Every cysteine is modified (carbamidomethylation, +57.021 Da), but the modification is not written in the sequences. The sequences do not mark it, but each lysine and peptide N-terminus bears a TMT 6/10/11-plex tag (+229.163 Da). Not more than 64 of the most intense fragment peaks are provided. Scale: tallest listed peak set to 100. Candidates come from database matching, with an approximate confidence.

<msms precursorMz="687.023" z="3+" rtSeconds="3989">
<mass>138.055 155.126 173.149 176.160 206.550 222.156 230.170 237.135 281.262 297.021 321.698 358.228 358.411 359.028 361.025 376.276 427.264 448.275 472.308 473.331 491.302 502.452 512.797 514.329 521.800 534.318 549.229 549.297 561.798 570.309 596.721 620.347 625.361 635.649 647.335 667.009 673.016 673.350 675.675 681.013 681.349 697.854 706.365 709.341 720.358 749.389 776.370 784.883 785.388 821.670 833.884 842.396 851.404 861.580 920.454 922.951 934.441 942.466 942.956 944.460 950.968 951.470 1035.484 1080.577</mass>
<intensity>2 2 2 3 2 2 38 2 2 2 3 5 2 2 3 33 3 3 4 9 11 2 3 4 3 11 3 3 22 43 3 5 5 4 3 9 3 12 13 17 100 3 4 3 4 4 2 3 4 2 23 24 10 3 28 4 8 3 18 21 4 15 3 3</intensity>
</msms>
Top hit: QRQPREDGNEEDK (confident)
Chemical formula: C78[13C]8H141N25[15N]2O31
Matched intensity: 66%
Backbone bonds with an ion: 10 of 12
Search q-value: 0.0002
Taxon: Homo sapiens
Precursor neutral mass: 2058.047 Da
Order not shown by the fragments: P4-R5, G8-N9
Annotated peaks: 230.170 [tag ion], 321.698 [b(3)^2], 358.228 [b(1)], 376.276 [y(1)], 448.275 [b(5)^2], 491.302 [y(2)], 512.797 [b(6)^2], 514.329 [b(2)], 561.798 [b(7)-17^2], 570.309 [b(7)^2], 620.347 [y(3)], 625.361 [b(3)-17], 647.335 [b(9)-17^2], 681.013 [precursor-18^3], 681.349 [precursor-17^3], 709.341 [y(10)^2], 720.358 [b(10)^2], 749.389 [y(4)], 776.370 [b(11)-17^2], 784.883 [b(11)^2], 785.388 [b(11)^2 13C], 833.884 [b(12)-17^2], 842.396 [b(12)^2], 920.454 [y(6)], 1035.484 [y(7)]

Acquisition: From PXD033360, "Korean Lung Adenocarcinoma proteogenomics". The analysed material came from Homo sapiens. Sample conditions: material: lung tissue; clinical group: never-smoker lung adenocarcinoma without EGFR or ALK alteration; extract: tryptic peptides, high-pH reversed-phase fraction, global proteome; fraction: 10. Digestion of the proteins employed trypsin. Instrument used: Q Exactive. Fragmentation used: HCD.